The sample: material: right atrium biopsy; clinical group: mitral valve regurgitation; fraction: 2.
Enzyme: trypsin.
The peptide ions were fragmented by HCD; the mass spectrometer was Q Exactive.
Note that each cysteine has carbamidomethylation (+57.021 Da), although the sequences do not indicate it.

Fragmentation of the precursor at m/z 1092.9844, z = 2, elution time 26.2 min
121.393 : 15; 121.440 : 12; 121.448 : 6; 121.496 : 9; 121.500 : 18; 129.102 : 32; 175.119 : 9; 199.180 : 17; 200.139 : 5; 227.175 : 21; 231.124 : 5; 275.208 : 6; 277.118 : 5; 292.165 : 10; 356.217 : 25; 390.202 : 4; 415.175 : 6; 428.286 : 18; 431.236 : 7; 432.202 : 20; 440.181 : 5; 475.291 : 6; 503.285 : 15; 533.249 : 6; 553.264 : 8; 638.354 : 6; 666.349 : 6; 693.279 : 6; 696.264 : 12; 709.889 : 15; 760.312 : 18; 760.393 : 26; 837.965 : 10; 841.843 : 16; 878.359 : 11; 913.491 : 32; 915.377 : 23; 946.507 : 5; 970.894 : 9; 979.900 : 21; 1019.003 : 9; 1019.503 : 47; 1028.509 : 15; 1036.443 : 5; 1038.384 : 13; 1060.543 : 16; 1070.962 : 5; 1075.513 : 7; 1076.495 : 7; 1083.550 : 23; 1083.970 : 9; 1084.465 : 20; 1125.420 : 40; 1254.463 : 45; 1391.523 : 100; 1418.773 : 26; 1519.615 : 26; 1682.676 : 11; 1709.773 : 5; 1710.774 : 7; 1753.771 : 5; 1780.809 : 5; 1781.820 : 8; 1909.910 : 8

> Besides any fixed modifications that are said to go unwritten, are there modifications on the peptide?
Negative.

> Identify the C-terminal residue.
Residue: arginine (R).

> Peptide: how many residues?
Its length is 17 residues.

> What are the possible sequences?
LIEFYKHESCGQCTPCR
P(correct): 99%
Other candidates: none

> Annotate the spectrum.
{"175.119": "y1", "199.180": "a2", "227.175": "b2", "277.118": "int(EF)", "292.165": "int(YK)", "356.217": "b3", "390.202": "int(IEF)", "415.175": "y3-NH3", "432.202": "y3", "440.181": "int(EFY)", "475.291": "a4", "503.285": "b4", "533.249": "y4", "553.264": "int(IEFY)", "638.354": "a5", "666.349": "b5", "693.279": "y5", "696.264": "y11^2+", "760.312": "y12^2+", "841.843": "y13^2+", "878.359": "y7", "913.491": "b7-H2O", "915.377": "y14^2+", "970.894": "y15-H2O^2+", "979.900": "y15^2+", "1036.443": "y16^2+", "1038.384": "y8", "1060.543": "b8", "1083.970": "precursor-H2O^2+", "1084.465": "precursor-NH3^2+", "1125.420": "y9", "1254.463": "y10", "1391.523": "y11", "1519.615": "y12", "1682.676": "y13", "1753.771": "b14"}

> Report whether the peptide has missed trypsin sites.
Missed sites: 1, after K6.

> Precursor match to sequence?
Against the calculated m/z of 1092.9848, the error is -0.4 ppm.